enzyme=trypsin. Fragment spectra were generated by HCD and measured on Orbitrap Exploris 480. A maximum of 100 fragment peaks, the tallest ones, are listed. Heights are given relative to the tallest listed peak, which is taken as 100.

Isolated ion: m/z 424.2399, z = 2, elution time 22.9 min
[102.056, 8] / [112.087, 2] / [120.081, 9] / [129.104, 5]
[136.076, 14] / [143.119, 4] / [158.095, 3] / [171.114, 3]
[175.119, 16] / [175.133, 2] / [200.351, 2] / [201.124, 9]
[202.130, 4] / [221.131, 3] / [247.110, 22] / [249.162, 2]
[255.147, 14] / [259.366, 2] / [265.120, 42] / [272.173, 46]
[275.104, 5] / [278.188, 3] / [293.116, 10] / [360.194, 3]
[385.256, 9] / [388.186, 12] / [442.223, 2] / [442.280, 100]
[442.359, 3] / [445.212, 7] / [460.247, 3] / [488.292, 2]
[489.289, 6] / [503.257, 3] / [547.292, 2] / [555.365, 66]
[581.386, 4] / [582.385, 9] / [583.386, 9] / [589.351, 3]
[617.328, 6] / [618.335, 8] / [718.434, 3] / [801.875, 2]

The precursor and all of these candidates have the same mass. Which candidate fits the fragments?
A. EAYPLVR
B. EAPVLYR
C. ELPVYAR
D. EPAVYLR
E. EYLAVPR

Choice E, EYLAVPR. The number of matched b and y ions is 2 for A, 2 for B, 2 for C, 2 for D and 7 for E.

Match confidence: 0.98
Peak annotations:
102.056  a1
112.087  imm R-17
136.076  imm Y
143.119  internal AV-28
158.095  y1-17
171.114  internal AV
175.119  y1
255.147  y2-17
265.120  a2
272.173  y2
275.104  b2-18
278.188  y5(2+)
293.116  b2
388.186  b3-18
442.280  y4
555.365  y5
718.434  y6